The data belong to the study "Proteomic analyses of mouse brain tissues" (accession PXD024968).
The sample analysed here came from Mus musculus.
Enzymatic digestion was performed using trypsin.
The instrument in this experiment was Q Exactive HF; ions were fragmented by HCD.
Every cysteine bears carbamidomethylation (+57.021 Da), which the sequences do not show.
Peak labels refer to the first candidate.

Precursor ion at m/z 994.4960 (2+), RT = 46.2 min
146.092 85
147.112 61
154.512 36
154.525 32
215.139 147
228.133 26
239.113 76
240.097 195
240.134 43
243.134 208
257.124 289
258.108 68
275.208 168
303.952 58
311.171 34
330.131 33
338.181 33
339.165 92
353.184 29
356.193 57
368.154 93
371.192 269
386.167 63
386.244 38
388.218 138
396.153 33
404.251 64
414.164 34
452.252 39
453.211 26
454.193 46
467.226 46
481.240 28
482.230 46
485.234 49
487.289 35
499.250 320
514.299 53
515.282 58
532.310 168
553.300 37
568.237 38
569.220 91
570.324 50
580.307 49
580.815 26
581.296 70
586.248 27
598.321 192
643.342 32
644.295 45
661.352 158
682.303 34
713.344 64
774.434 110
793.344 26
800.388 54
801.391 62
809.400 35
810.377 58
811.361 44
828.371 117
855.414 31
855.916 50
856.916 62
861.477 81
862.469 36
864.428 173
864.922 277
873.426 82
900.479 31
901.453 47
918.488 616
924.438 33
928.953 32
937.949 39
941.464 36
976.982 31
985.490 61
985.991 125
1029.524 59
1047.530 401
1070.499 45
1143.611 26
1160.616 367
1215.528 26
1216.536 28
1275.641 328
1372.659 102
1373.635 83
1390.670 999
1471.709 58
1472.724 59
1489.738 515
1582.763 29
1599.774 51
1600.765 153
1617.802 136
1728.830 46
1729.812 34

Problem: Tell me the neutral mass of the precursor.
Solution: 1986.977 Da, from (m/z − 1.00728) × 2.

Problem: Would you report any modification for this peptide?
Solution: No.

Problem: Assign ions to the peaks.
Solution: 147.112: y1 +K, 275.208: y2 +K, 404.251: y3 +E, 532.310: y4 +Q, 661.352: y5 +E, 774.434: y6 +L, 861.477: y7 +S, 918.488: y8 +G, 1047.530: y9 +E, 1160.616: y10 +L, 580.815: y10^2+, 1275.641: y11 +D, 1390.670: y12 +D, 1489.738: y13 +V, 1617.802: y14 +Q, 809.400: y14^2+, 873.426: y15^2+ +Q, 937.949: y16^2+ +E, 243.134: b2 +LE, 371.192: b3 +Q, 499.250: b4 +Q, 598.321: b5 +V, 713.344: b6 +D, 828.371: b7 +D, 941.464: b8 +L, 1070.499: b9 +E, 386.244: y3-H2O, 514.299: y4-H2O, 515.282: y4-NH3, 643.342: y5-H2O, 900.479: y8-H2O, 901.453: y8-NH3, 1029.524: y9-H2O, 1372.659: y12-H2O, 1373.635: y12-NH3, 1472.724: y13-NH3, 1599.774: y14-H2O, 1600.765: y14-NH3, 800.388: y14-H2O^2+, 1728.830: y15-NH3, 864.428: y15-H2O^2+, 864.922: y15-NH3^2+, 928.953: y16-H2O^2+, 353.184: b3-H2O, 481.240: b4-H2O, 482.230: b4-NH3, 580.307: b5-H2O, 581.296: b5-NH3, 924.438: b8-NH3, 215.139: a2, 570.324: a5, 985.490: precursor-H2O^2+, 985.991: precursor-NH3^2+, 228.133: int(QV), 240.097: int(EQ-H2O), 257.124: int(QQ), 258.108: int(EQ), 330.131: int(VDD), 356.193: int(QQV), 368.154: int(EQQ-H2O), 386.167: int(EQQ), 485.234: int(EQQV)

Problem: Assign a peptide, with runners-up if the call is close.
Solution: LEQQVDDLEGSLEQEKK
Match probability: 0.99